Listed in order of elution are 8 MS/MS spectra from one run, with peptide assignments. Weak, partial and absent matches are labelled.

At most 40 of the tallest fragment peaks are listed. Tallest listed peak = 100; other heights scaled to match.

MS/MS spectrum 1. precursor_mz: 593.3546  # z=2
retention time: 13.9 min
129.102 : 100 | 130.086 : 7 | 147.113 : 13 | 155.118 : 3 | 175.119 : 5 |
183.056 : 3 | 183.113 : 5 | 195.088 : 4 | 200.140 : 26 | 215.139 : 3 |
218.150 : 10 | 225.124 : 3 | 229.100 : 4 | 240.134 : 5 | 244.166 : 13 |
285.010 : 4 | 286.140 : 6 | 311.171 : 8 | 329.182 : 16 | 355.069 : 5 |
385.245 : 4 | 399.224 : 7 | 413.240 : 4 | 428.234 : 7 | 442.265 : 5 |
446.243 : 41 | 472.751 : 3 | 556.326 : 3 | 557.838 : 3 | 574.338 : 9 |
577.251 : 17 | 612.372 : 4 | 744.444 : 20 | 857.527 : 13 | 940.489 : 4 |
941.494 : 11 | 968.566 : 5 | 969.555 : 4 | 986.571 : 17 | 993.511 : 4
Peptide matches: no peptide assigned

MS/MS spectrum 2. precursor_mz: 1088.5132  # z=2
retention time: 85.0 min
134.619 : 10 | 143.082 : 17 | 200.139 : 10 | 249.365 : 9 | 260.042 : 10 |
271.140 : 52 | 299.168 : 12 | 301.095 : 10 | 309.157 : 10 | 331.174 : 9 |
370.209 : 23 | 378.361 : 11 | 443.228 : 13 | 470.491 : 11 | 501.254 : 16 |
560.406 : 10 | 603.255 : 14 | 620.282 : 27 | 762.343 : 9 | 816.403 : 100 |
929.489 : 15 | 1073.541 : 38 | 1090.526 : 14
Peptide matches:
1. AAQVMMEN[+0.9840]NIGSLPVC[+57.0215]QQGK, probability 0.50
2. AAQVMMENN[+0.9840]IGSLPVC[+57.0215]QQGK, probability 0.35
3. anything else, probability 0.15
Peak assignments, taking the likeliest candidate: 143.08 is b2; 271.14 is b3; 370.21 is b4; 443.23 is y4-NH3; 501.25 is b5; 603.26 is y5-NH3; 620.28 is y5; 816.40 is y7; 929.49 is y8; 1073.54 is y10

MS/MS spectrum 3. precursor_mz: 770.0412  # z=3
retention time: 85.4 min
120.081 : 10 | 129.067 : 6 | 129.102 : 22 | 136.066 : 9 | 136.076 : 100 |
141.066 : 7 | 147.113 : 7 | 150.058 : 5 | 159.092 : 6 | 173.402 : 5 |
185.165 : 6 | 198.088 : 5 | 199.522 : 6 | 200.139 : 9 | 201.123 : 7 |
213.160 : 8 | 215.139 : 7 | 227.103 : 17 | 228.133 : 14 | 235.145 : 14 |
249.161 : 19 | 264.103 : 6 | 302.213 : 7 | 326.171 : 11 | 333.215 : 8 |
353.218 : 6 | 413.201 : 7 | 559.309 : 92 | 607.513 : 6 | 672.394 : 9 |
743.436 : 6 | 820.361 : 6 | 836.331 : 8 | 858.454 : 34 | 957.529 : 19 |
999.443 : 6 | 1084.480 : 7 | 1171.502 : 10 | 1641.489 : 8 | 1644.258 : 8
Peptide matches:
1. AGVEEGM[+15.9949]GPGGGTAYVN[+0.9840]AIPEVSK selected as M+1, probability 0.90
Modifications: oxidation on M7 and deamidation on N17; Order taken from the database: A1-G2, E4-Y15, P20-E21, V22-S23
Peak assignments: 129.07 is b2; 129.10 is y1-H2O; 136.08 is immonium Y; 147.11 is y1; 200.14 is a3; 227.10 is int(PE); 228.13 is b3; 326.17 is int(PEV); 333.22 is y3; 413.20 is int(PEVS); 559.31 is y5; 672.39 is y6; 743.44 is y7; 858.45 is y8; 957.53 is y9

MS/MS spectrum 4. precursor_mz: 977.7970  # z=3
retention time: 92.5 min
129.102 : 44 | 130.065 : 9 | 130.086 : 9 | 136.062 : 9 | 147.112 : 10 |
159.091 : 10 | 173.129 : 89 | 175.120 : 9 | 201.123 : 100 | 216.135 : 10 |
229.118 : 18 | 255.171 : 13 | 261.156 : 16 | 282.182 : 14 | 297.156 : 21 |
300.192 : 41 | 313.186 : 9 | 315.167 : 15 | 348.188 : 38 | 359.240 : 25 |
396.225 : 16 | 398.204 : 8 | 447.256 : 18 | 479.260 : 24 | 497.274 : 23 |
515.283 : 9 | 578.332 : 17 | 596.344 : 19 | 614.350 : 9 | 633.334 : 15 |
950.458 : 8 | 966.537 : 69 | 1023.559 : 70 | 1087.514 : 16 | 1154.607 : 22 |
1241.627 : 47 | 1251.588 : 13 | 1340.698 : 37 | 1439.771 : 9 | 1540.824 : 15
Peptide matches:
1. SIVEPSKDTTDYEHLQHMWWVSNK selected as M+1, probability 0.90
Modifications: none; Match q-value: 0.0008; Order taken from the database: S1-I2, P5-Q16, M18-W19
Peak assignments: 129.10 is y1-H2O; 130.09 is y1-NH3; 147.11 is y1; 159.09 is immonium W; 173.13 is a2; 201.12 is b2; 216.14 is int(SK); 229.12 is int(VE); 261.16 is y2; 282.18 is b3-H2O; 300.19 is b3; 313.19 is int(PSK); 348.19 is y3; 447.26 is y4; 633.33 is y5; 950.46 is y7; 1087.51 is y8; 1251.59 is y20++

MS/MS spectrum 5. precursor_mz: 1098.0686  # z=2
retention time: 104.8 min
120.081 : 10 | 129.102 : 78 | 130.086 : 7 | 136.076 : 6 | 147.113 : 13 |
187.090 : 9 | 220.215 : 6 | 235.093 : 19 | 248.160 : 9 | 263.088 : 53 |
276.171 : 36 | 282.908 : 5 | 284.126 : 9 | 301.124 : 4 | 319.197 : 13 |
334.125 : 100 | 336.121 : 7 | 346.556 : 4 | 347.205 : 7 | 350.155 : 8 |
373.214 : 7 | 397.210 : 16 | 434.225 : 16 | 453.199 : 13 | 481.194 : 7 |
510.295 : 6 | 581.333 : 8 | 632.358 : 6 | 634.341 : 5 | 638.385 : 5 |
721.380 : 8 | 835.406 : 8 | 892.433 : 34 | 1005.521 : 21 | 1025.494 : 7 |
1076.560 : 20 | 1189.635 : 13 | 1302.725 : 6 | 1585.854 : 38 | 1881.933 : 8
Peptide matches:
1. MMAFKPDALIALGGGSSIDATK selected as M+1, probability 0.99
Modifications: none; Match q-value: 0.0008; Order taken from the database: P6-A8, G13-S16, S17-I18
Peak assignments: 120.08 is immonium F; 129.10 is y1-H2O; 130.09 is y1-NH3; 147.11 is y1; 235.09 is a2; 248.16 is y2; 263.09 is b2; 276.17 is int(FK); 284.13 is int(PDA); 319.20 is y3; 334.13 is b3; 347.21 is int(AFK); 350.16 is int(MAF); 397.21 is int(PDAL); 434.23 is y4; 453.20 is a4; 481.19 is b4; 510.30 is int(PDALI); 581.33 is int(PDALIA); 634.34 is y6; 892.43 is y10; 1005.52 is y11; 1076.56 is y12; 1189.64 is y13; 1302.73 is y14; 1585.85 is y17

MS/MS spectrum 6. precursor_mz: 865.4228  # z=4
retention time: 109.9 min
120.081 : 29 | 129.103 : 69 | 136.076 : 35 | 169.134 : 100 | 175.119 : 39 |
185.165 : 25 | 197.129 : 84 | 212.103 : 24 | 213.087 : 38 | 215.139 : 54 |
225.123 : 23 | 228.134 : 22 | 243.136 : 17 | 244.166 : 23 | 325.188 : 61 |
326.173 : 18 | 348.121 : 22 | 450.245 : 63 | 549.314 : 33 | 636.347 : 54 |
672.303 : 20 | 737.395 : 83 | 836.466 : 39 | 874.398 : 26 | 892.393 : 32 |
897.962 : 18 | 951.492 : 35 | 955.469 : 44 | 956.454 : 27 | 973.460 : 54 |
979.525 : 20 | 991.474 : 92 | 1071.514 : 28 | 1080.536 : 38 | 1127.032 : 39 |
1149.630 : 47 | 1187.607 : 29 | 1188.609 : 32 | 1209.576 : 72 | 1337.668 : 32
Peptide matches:
1. ELENKYDVPVQTMDVLNMKEEDVTSVFQR selected as M+2, probability 0.98
Modifications: none; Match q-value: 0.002; Order taken from the database: E1-L2, E3-V8, P9-V10, T12-M13, V15-M18, F27-Q28
Peak assignments: 120.08 is immonium F; 136.08 is immonium Y; 169.13 is int(VP-CO); 175.12 is y1; 197.13 is int(VP); 215.14 is a2; 225.12 is b2-H2O; 228.13 is int(VQ); 243.14 is b2; 325.19 is int(PVQ); 348.12 is int(TMD); 450.25 is y3; 549.31 is y4; 636.35 is y5; 672.30 is int(PVQTMD); 737.40 is y6; 836.47 is y7; 874.40 is b22+++; 897.96 is y15++; 951.49 is y8; 955.47 is y16++; 973.46 is b8-H2O; 991.47 is b8; 1071.51 is y18++; 1080.54 is y9; 1127.03 is y19-NH3++; 1187.61 is b10; 1188.61 is b10 M+1; 1209.58 is y10; 1337.67 is y11

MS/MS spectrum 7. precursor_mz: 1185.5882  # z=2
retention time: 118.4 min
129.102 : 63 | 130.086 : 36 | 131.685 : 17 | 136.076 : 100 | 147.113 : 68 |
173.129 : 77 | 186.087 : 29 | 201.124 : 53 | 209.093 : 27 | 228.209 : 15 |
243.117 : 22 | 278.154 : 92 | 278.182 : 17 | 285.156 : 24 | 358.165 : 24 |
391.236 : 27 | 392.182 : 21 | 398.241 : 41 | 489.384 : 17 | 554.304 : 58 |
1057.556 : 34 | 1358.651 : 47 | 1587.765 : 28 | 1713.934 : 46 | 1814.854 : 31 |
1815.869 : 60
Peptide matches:
1. TVLDTLREEGEDVELDYIMK selected as M+2, probability 0.90
Modifications: none; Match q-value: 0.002; Order taken from the database: T1-V2, L3-E9, G10-D12, V13-D16
Peak assignments: 129.10 is y1-H2O; 130.09 is y1-NH3; 136.08 is immonium Y; 147.11 is y1; 173.13 is a2; 201.12 is b2; 278.15 is y2; 391.24 is y3; 392.18 is int(LDY); 554.30 is y4; 1057.56 is b9; 1358.65 is b12; 1814.85 is b16; 1815.87 is b16 M+1

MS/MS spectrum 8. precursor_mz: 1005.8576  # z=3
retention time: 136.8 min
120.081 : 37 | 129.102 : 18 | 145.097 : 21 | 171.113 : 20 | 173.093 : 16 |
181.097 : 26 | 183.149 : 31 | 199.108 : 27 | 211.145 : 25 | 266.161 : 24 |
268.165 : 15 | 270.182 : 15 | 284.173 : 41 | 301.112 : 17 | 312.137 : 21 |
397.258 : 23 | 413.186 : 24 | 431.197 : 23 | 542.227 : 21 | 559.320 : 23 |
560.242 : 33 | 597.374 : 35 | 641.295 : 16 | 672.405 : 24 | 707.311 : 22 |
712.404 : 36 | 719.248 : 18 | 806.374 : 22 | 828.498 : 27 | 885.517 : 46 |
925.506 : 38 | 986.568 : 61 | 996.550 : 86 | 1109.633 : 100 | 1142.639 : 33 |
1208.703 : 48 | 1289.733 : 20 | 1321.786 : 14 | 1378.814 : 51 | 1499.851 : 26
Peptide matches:
1. TAPTMTEFVGTAGGDTVGLVIANVDSLLHK selected as M+1, probability 0.90
Modifications: none; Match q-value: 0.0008; Order taken from the database: T1-A2, P3-V17, N23-V24, S26-L27, H29-K30
Peak assignments: 120.08 is immonium F; 129.10 is y1-H2O; 145.10 is a2; 171.11 is int(GL); 173.09 is b2; 181.10 is int(PT-H2O); 199.11 is int(PT); 266.16 is y2-H2O; 270.18 is int(VGL); 284.17 is y2; 301.11 is int(AGGD); 397.26 is y3; 431.20 is int(PTMT); 560.24 is int(PTMTE); 597.37 is y5; 707.31 is int(PTMTEF); 712.40 is y6; 925.51 is y8; 996.55 is y9; 1109.63 is y10; 1208.70 is y11; 1321.79 is y12; 1378.81 is y13

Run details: A chain-elongating enrichment culture dominated by Clostridium kluyveri was grown in batch bioreactors with ethanol as the only substrate (or with added acetate or butyrate) to test whether the catabolic stoichiometry shifts, for example to direct ethanol-to-hexanoate conversion. Whole-cell shotgun proteomics compared biomass from the inoculum with samples taken at the start of later metabolic phases of the ethanol-only batch, each injected in technical replicate. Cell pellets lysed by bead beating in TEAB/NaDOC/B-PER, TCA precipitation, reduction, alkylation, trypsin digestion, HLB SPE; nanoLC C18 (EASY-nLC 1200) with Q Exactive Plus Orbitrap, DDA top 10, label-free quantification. Digestion protease: trypsin. Fragmentation method: HCD.